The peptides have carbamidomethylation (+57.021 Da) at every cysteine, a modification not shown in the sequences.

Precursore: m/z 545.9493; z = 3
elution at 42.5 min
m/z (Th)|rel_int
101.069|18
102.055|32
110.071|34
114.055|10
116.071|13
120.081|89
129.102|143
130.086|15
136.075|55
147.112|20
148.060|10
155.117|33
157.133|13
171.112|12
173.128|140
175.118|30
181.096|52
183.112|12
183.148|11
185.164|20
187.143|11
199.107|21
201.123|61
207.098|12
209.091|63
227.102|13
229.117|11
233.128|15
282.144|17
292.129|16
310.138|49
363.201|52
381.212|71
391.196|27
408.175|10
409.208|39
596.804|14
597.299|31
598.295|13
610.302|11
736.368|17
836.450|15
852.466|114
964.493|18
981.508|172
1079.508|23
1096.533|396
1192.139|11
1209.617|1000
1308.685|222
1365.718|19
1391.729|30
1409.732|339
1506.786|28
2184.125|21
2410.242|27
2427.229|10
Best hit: EPTVIDEVRTGTYR [99%]
PTMs: none | Calculated monoisotopic mass: 1634.8264 Da | Explained intensity: 77% | Order not shown by the fragments: V8-R9, T10-Y13
Matched peaks:
m/z 102.055: a1
m/z 136.075: Y immonium
m/z 173.128: internal TV-CO
m/z 175.118: y1
m/z 183.112: internal TV-H2O
m/z 199.107: a2
m/z 201.123: internal TV
m/z 209.091: b2-H2O
m/z 227.102: b2
m/z 229.117: internal ID
m/z 310.138: b3-H2O
m/z 409.208: b4-H2O
m/z 596.804: y10-NH3²⁺
m/z 597.299: y5
m/z 736.368: y6-NH3
m/z 852.466: y7
m/z 981.508: y8
m/z 1079.508: y9-NH3
m/z 1096.533: y9
m/z 1209.617: y10
m/z 1308.685: y11
m/z 1391.729: y12-H2O
m/z 1409.732: y12
m/z 1506.786: y13

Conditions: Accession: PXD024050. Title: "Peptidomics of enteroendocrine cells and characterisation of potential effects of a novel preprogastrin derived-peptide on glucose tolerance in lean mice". Organism of origin: Mus musculus. FACS-sorted cells or tissue homogenised in 6 M guanidine HCl, 80% acetonitrile precipitation, HLB µElution SPE, reduction and alkylation; nano-flow LC-MS/MS on Q Exactive Plus, data-dependent acquisition, PEAKS identification. Prep note: protease digestion skipped.